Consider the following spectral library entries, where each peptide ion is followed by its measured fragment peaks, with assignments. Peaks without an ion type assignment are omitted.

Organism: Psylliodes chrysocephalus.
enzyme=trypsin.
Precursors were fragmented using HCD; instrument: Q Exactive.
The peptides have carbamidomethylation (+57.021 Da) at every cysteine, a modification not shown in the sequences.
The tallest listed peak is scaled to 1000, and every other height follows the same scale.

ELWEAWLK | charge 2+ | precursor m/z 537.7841
84.0447, 98 = imm(E-18);
84.0815, 91 = imm(K-17);
86.0970, 1000 = imm(L/I);
102.0553, 109 = a1;
129.1023, 206 = y1-18;
130.0865, 109 = y1-17;
147.1126, 224 = y1;
159.0915, 706 = imm(W);
215.1390, 633 = a2;
225.1229, 98 = b2-18;
243.1337, 114 = b2;
260.1960, 181 = y2;
316.1285, 68 = int WE;
408.2082, 151 = y6-17^2+;
411.2025, 84 = b3-18;
446.2765, 119 = y3;
517.3142, 210 = y4;
628.3443, 54 = y5-18;
646.3564, 256 = y5;
832.4368, 258 = y6
Confidence: 0.99

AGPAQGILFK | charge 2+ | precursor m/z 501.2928
70.0658, 542 = imm(P);
84.0813, 62 = imm(K-17);
86.0970, 655 = imm(L/I);
101.0712, 134 = a2;
120.0810, 161 = imm(F);
127.0868, 123 = int GP-28;
129.0659, 104 = b2;
129.1023, 165 = y1-18;
130.0867, 90 = y1-17;
141.1022, 179 = int PA-28;
143.1177, 56 = int GI-28;
147.1129, 276 = y1;
155.0816, 125 = int GP;
169.0972, 194 = int PA;
171.1126, 42 = int GI;
186.0877, 47 = int QG;
226.1185, 223 = b3;
269.1611, 93 = a4;
276.1700, 19 = y2-18;
284.1977, 58 = int GIL;
294.1809, 214 = y2;
297.1562, 191 = b4;
299.1725, 37 = int QGI;
354.1775, 72 = int GPAQ;
407.2633, 141 = y3;
428.7514, 59 = y8-17^2+;
437.2634, 1000 = y8^2+;
465.7728, 187 = y9^2+;
467.2614, 54 = int PAQGI;
577.3716, 275 = y5;
688.4042, 127 = y6-17;
705.4322, 242 = y6;
776.4665, 323 = y7;
873.5213, 75 = y8
Confidence: 0.99

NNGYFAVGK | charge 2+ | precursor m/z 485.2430
72.0816, 169 = imm(V);
84.0813, 126 = imm(K-17);
87.0558, 482 = a1;
120.0809, 520 = imm(F);
129.1022, 249 = y1-18;
130.0861, 99 = y1-17;
136.0757, 342 = imm(Y);
147.1124, 196 = y1;
186.1234, 127 = y2-18;
187.1077, 406 = y2-17;
201.0977, 96 = a2;
204.1340, 1000 = y2;
212.0663, 375 = b2-17;
219.1122, 47 = int FA;
229.0931, 361 = b2;
269.0875, 106 = b3-17;
283.1432, 43 = int YF-28;
286.1133, 100 = b3;
303.2021, 371 = y3;
311.1402, 40 = int YF;
368.1599, 113 = int GYF;
374.2407, 492 = y4;
521.3082, 539 = y5;
684.3702, 168 = y6;
741.3911, 307 = y7
Confidence: 0.99

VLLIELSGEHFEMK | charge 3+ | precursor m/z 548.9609
120.0809, 300 = imm(F);
129.1023, 815 = y1-18;
130.0867, 236 = y1-17;
147.1126, 389 = y1;
185.1648, 1000 = a2;
213.1598, 535 = b2;
278.1530, 196 = y2;
326.2447, 101 = b3;
356.2177, 203 = int LIE;
482.7148, 69 = y8^2+;
539.2546, 132 = y9^2+;
554.2631, 79 = y4;
594.7712, 175 = y10-18^2+;
603.7786, 159 = y10^2+;
716.8605, 104 = y12^2+;
877.3873, 107 = y7;
964.4182, 408 = y8;
1077.5082, 210 = y9;
1206.5417, 252 = y10
Confidence: 0.99

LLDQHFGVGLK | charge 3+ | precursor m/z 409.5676
86.0970, 808 = imm(L/I);
101.0714, 100 = imm(Q);
110.0715, 78 = imm(H);
120.0810, 194 = imm(F);
129.1023, 158 = y1-18;
130.0864, 141 = y1-17;
147.1128, 193 = y1;
199.1806, 294 = a2;
201.1236, 49 = int LD-28;
227.1750, 63 = b2;
229.1183, 25 = int LD;
244.0921, 37 = int DQ;
260.1967, 34 = y2;
317.2180, 61 = y3;
379.2205, 138 = y7^2+;
381.1515, 62 = int DQH;
434.7391, 177 = y8-17^2+;
443.2492, 40 = y8^2+;
473.3084, 101 = y5;
492.2554, 37 = y9-17^2+;
500.7641, 242 = y9^2+;
557.3059, 204 = y10^2+;
603.3460, 1000 = y6-17;
620.3762, 149 = y6;
757.4359, 117 = y7
Confidence: 0.99